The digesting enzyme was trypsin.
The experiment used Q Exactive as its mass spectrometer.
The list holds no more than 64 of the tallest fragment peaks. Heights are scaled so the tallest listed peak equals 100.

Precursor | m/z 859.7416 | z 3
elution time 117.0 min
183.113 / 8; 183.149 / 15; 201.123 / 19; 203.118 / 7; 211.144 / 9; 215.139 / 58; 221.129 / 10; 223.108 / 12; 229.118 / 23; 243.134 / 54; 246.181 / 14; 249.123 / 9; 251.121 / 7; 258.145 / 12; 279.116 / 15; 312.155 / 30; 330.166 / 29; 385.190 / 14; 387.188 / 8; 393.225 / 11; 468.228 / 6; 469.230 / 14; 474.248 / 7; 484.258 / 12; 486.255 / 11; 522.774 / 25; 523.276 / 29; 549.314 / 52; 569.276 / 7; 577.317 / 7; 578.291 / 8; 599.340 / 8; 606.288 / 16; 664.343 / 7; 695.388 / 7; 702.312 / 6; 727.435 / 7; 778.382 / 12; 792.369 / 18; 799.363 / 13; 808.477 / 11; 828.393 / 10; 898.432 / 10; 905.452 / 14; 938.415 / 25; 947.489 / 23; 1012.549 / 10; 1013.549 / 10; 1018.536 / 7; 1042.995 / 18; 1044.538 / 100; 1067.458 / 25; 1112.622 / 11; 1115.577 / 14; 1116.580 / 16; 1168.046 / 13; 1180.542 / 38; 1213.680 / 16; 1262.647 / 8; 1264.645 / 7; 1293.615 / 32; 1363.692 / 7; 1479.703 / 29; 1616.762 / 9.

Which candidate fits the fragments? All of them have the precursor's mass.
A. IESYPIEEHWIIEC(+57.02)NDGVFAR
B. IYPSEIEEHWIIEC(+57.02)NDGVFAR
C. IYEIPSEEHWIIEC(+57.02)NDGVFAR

IESYPIEEHWIIEC(+57.02)NDGVFAR (A).

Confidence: 0.99
Peak annotations: internal-PI-CO = 183.149; internal-PI = 211.144; a2 = 215.139; b2 = 243.134; b3-H2O = 312.155; b3 = 330.166; y3 = 393.225; internal-PIEE = 469.230; y5 = 549.314; internal-PIEEH = 606.288; y6 = 664.343; y7 = 778.382; internal-PIEEHW = 792.369; y8 = 938.415; y17²⁺ = 1042.995; y9 = 1067.458; y19²⁺ = 1168.046; y10 = 1180.542; y11 = 1293.615; y12 = 1479.703; y13 = 1616.762
Likely also present: VETGVLKPGMVVTFAPPC(+57.02)LTTEVK (3+), giving b2 = 229.118; y2 = 246.181; b4 = 387.188; b5 = 486.255; y5 = 577.317; b6 = 599.340; b7 = 727.435; y8 = 947.489; b10 = 1012.549; y9 = 1044.538; y10 = 1115.577; y11 = 1262.647; y12 = 1363.692